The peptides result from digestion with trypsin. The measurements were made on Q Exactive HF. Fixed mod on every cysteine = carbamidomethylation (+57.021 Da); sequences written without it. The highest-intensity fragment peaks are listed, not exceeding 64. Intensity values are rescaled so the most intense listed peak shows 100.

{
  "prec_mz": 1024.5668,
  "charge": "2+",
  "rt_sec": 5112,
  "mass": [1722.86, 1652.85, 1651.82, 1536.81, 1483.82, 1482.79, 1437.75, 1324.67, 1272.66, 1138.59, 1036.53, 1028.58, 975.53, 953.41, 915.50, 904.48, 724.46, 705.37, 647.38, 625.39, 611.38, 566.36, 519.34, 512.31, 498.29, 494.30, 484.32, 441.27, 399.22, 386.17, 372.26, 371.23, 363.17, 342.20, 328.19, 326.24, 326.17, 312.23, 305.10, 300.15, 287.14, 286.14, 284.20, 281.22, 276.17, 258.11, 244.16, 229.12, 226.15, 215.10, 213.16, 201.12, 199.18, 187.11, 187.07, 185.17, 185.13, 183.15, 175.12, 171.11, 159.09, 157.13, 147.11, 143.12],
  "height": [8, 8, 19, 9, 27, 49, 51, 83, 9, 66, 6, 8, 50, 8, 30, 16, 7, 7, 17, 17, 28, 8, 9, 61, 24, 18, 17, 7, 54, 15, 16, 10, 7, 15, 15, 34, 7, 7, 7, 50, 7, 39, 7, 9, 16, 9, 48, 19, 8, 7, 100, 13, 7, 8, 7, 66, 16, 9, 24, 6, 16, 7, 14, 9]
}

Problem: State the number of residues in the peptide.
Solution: Its length is 17 residues.

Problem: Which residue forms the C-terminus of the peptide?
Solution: Lysine, written K.

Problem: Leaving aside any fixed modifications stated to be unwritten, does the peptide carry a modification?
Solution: Nope.

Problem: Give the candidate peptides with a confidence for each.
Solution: LVLADVLWYAQEQFKPK - 0.99

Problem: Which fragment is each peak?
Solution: {"213.16": "b2", "1324.67": "y10", "1138.59": "y9", "185.17": "a2", "512.31": "b5", "399.22": "internal VLAD", "1437.75": "y11", "300.15": "internal LAD", "975.53": "y8", "244.16": "y2", "286.14": "internal ADV", "326.24": "b3", "611.38": "b6", "1651.82": "y13", "494.30": "b5-H2O", "647.38": "y5", "484.32": "a5", "372.26": "y3", "159.09": "imm W", "185.13": "internal LA", "904.48": "y7", "276.17": "internal FK", "386.17": "internal QEQ", "328.19": "internal DVL", "147.11": "y1", "1536.81": "y12", "258.11": "internal QE", "519.34": "y4", "1722.86": "y14", "187.11": "internal DV-CO", "226.15": "y2-H2O", "157.13": "internal LA-CO", "187.07": "internal AD", "284.20": "internal VLA", "724.46": "b7", "215.10": "internal DV", "363.17": "internal YAQ"}

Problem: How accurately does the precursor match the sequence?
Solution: From the calculated m/z, 1024.5644, an error of +2.3 ppm follows.